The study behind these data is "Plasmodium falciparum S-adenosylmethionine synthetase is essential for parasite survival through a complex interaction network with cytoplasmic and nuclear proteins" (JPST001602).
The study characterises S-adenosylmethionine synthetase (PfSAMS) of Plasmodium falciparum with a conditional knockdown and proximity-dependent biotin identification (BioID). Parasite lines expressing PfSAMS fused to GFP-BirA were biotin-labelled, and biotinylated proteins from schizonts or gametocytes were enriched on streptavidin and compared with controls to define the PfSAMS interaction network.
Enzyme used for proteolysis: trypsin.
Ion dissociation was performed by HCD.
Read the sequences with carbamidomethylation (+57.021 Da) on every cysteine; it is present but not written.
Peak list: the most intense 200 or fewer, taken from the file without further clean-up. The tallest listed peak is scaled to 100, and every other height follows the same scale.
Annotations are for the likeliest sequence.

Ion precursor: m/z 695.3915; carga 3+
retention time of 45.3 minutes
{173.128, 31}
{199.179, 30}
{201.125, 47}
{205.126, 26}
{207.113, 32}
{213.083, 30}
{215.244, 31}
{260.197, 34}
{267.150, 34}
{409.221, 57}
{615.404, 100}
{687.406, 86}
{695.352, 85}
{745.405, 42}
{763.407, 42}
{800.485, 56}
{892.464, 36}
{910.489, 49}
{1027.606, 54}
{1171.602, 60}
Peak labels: y2 +IK at 260.197, y6 at 687.406, y7 +L at 800.485, y10 +GGL at 1027.606, b4 at 409.221, b8 at 763.407, b9 +F at 910.489, b12 +FGG at 1171.602, b8-H2O at 745.405, b9-H2O at 892.464
Proposed sequence: SHIAPVASFFGGLLAQEVIK
Certainty: fairly confident
Also possible: none
Chemical formula: C98H154N24O26; Calculated mass: 2083.1466 Da; Mass error: +2.9 ppm; Explained intensity: 54%; Bonds covered: 8 of 19; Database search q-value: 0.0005; Observed mass: 2083.153 Da; Stretches of unproven order: S1-A4, P5-S8, A15-V18, I19-K20